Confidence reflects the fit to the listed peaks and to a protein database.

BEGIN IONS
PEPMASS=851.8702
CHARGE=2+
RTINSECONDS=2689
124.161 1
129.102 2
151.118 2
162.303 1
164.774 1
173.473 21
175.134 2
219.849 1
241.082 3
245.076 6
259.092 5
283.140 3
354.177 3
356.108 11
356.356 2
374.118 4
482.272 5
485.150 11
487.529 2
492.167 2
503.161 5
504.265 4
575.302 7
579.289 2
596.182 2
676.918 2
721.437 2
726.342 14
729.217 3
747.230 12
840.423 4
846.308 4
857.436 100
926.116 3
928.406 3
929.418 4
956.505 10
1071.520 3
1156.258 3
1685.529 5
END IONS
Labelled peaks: y4 at 504.265, y5 +A at 575.302, y8 +PGQ at 857.436, y9 +V at 956.505, y10 +D at 1071.520, b2 +ED at 245.076, b3 +E at 374.118, b4 +E at 503.161, b6 +ED at 747.230, b3-H2O at 356.108, b4-H2O at 485.150, b6-H2O at 729.217, internal-EE-H2O at 241.082, internal-EE at 259.092, internal-PGQ at 283.140, internal-PGQA at 354.177, internal-PGQAK at 482.272
Leading candidate: EDEEEDVPGQAKDEL (0.99)
Precursor mass error: +2.4 ppm; Cleavages seen: 8 of 14; Organism: Homo sapiens; Measured neutral mass: 1701.726 Da; Residues whose order the peaks leave open: E1-D2, P8-Q10, K12-L15

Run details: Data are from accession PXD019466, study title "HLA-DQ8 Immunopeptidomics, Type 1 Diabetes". The sample comes from Homo sapiens. Recorded for this sample: material: B lymphoblastoid cells (EBV-transformed), HLA-DQ8 immunopurified peptides; extract: anti-HLA-DQ immunoaffinity, acid elution. These peptides were analyzed without prior protease digestion. Acquisition was done on Orbitrap Fusion.